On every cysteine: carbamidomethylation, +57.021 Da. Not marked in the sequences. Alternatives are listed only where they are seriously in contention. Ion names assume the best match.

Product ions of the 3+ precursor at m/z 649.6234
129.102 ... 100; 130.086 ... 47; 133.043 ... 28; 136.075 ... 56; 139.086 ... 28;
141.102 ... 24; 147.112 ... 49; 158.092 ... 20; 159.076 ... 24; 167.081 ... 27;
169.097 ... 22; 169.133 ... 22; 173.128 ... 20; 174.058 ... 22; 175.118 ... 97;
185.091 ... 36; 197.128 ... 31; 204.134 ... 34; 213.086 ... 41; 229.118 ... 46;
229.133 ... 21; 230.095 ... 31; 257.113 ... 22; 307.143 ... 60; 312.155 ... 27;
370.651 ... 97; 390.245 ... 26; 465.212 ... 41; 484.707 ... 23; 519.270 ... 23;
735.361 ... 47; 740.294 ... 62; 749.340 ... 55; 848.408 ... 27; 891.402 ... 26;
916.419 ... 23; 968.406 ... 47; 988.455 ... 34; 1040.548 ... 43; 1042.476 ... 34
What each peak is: 129.102 is y1-H2O+, 370.651 is b6++, 740.294 is b6+, 749.340 is y6+, 147.112 is y1+, 130.086 is y1-NH3+, 968.406 is b8+, 848.408 is y7+, 390.245 is y3+, 484.707 is b8++
Match: HREDSDVEMVEDDSRK
Confidence: 90%
Molecular formula: C76H123N25O33S | Monoisotopic mass: 1945.8436 Da | Precursor error: +2.5 ppm | Intensity explained: 34% | Bonds covered: 6 of 15 | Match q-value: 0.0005 | From protein: DNA mismatch repair protein Mlh1 (MLH1, P40692) | Observed mass: 1945.848 Da | Stretches of unproven order: H1-D6, V7-E8, E11-D13, S14-R15

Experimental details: Species sampled: Homo sapiens. The sample: strain: OCI-AML5; material: cells. enzyme=trypsin. Tandem mass spectra were obtained on Q Exactive HF by means of HCD fragmentation.